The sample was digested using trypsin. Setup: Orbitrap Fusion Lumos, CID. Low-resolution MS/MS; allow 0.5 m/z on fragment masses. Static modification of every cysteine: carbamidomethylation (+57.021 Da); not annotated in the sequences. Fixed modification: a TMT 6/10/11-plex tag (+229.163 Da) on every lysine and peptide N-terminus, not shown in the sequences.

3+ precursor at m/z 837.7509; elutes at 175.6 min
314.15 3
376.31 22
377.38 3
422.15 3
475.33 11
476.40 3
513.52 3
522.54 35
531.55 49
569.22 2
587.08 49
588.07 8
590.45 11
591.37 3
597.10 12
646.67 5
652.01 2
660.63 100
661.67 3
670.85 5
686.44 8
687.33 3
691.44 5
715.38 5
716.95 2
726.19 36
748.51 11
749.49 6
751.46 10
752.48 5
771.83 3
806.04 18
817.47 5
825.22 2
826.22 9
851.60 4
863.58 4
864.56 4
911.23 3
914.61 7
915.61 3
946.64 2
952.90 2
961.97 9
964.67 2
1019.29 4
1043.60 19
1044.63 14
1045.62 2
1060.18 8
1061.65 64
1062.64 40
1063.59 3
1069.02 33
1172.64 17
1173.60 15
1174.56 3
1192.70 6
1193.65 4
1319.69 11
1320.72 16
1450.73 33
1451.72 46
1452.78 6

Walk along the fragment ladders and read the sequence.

With a charge of 3+, the precursor at m/z 837.7509 amounts to 2510.231 Da as a neutral molecule.

y series, C-terminal residue first, counted from water plus a proton (19.018):
y1 376.31: +357.29 = K(+229.16)
y3 590.45: +214.14 = a mass that would fit D + V, or L/I + T
y4 691.44: +100.99 = T
y5 748.51: +57.07 = G
y6 863.58: +115.07 = D
y7 964.67: +101.09 = T
y8 1061.65: +96.98 = P
y9 1192.70: +131.05 = M
Last y ion to whole peptide (MH+): 1318.54 = a gap (residues unknown)

b ions, from the N-terminus, starting at a proton (1.007):
b? 751.46: +750.45 = a gap (residues unknown)
b? 914.61: +163.15 = Y
b? 1043.60: +128.99 = E
b? 1172.64: +129.04 = E
b? 1319.69: +147.05 = F
b? 1450.73: +131.04 = M

Partial sequence: (750.45 Da)YEEFMPTDGT(214.14 Da)K.

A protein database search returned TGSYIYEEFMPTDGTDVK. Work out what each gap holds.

750.45: (tmt)-TGSYI, 750.411 by calculation
214.14: DV, 214.095 by calculation
Its calculated mass is 2510.229 Da, and the precursor gives 2510.231.

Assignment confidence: 99%
Peak labels:
376.31	y1+
590.45	y3+
691.44	y4+
748.51	y5+
863.58	y6+
964.67	y7+
1061.65	y8+
531.55	y8++
1192.70	y9+
597.10	y9++
751.46	b5+
914.61	b6+
1043.60	b7+
522.54	b7++
1172.64	b8+
587.08	b8++
1319.69	b9+
660.63	b9++
1450.73	b10+
726.19	b10++
946.64	y7-H2O+
1451.72	y11-NH3+
716.95	b10-H2O++
475.33	b3+ or y2+
377.38	y1+ isotope
591.37	y3+ isotope
749.49	y5+ isotope
752.48	b5+ isotope
915.61	b6+ isotope
1173.60	b8+ isotope
1193.65	y9+ isotope
1452.78	y11-NH3+ isotope